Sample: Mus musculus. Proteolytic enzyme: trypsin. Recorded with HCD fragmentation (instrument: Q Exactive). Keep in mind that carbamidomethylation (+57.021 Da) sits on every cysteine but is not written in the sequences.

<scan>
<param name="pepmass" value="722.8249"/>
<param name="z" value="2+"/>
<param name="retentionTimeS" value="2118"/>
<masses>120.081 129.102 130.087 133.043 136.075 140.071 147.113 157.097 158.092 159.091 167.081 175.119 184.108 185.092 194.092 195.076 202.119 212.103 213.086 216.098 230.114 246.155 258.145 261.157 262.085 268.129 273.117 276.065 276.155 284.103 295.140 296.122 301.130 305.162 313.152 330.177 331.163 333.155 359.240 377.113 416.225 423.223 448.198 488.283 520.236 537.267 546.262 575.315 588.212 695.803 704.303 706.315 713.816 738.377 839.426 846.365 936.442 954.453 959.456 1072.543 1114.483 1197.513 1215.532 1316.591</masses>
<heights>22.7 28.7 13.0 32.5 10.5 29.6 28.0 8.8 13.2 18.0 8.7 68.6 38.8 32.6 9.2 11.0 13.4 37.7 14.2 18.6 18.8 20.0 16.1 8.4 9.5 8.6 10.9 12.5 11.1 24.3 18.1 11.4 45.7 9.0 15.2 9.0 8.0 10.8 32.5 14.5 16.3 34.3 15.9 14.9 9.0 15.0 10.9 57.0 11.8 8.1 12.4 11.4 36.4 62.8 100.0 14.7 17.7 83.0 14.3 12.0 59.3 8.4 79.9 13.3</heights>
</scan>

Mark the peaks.
175.119: y1, 246.155: y2, 359.240: y3, 488.283: y4, 575.315: y5, 738.377: y6, 839.426: y7, 954.453: y8, 1114.483: y9, 1215.532: y10, 230.114: b2, 331.163: b3, 158.092: y1-NH3, 936.442: y8-H2O, 1197.513: y10-H2O, 212.103: b2-H2O, 213.086: b2-NH3, 313.152: b3-H2O, 588.212: b5-H2O, 202.119: a2, 713.816: parent-H2O(2+), 262.085: internal TC, 276.065: internal CD, 377.113: internal TCD, 133.043: immonium C(cam), 136.075: immonium Y

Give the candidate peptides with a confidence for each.
QTTCDTYSELAR [confident]

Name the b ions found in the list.
b2 and b3.